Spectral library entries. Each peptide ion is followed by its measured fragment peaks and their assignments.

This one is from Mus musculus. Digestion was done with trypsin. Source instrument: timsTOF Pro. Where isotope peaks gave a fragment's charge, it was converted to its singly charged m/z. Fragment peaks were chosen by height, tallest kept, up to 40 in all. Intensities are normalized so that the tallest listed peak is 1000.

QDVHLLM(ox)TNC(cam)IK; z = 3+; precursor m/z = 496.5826
#1 246.126;99
#2 285.119;72
#3 319.163;92
#4 325.148;89 "b(3)-H2O"
#5 421.230;78
#6 434.211;110
#7 435.197;348
#8 462.206;226 "b(4)-H2O"
#9 463.193;668 "b(4)-NH3"
#10 526.251;81 "b(9)-NH3 2+"
#11 534.269;515 "y(4)"
#12 548.284;302
#13 565.307;82
#14 576.277;1000 "b(5)-NH3"
#15 591.772;139
#16 606.770;71
#17 609.310;129
#18 622.212;74
#19 635.318;875 "y(5)"
#20 689.361;720 "b(6)-NH3"
#21 701.324;88
#22 706.387;121 "b(6)"
#23 717.322;96
#24 718.356;357 "y(6)-CH4SO"
#25 782.351;389 "y(6)"
#26 784.348;78
#27 790.407;205
#28 833.445;73
#29 836.400;168 "b(7)-NH3"
#30 895.434;317 "y(7)"
#31 961.415;86
#32 1008.514;155 "y(8)"
#33 1081.580;128 "y(9)-CH4SO"
#34 1145.576;126 "y(9)"
#35 1195.509;86
#36 1216.584;101
#37 1388.701;230
#38 1406.703;164
#39 1455.674;74
#40 1469.730;101
Assignment confidence: 99%

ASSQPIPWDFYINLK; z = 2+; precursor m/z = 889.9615
#1 228.099;34 "b(3)-H2O"
#2 245.120;33
#3 263.134;60
#4 282.178;69
#5 303.131;60 "SSQ internal"
#6 356.154;69 "b(4)-H2O"
#7 373.206;41
#8 374.165;134 "b(4)"
#9 374.243;38 "y(3)"
#10 381.213;33
#11 393.211;58
#12 399.164;33 "PWD internal"
#13 426.233;47 "SQPI internal"
#14 443.232;54
#15 471.219;154 "b(5)"
#16 487.326;57 "y(4)"
#17 513.270;34
#18 539.285;58
#19 546.237;44 "PWDF internal"
#20 556.307;109 "a(6)"
#21 566.291;146 "b(6)-H2O"
#22 568.280;51
#23 584.302;284 "b(6)"
#24 709.297;82 "PWDFY internal"
#25 759.400;45
#26 798.457;42
#27 832.444;31
#28 869.124;37
#29 872.451;40
#30 874.415;36
#31 912.476;41 "y(7)"
#32 1061.052;31
#33 1098.560;45 "y(8)"
#34 1114.464;40
#35 1195.613;1000 "y(9)"
#36 1405.746;257 "y(11)"
#37 1761.891;40
#38 1781.932;100
#39 1884.287;44
#40 2409.349;51
Assignment confidence: 99%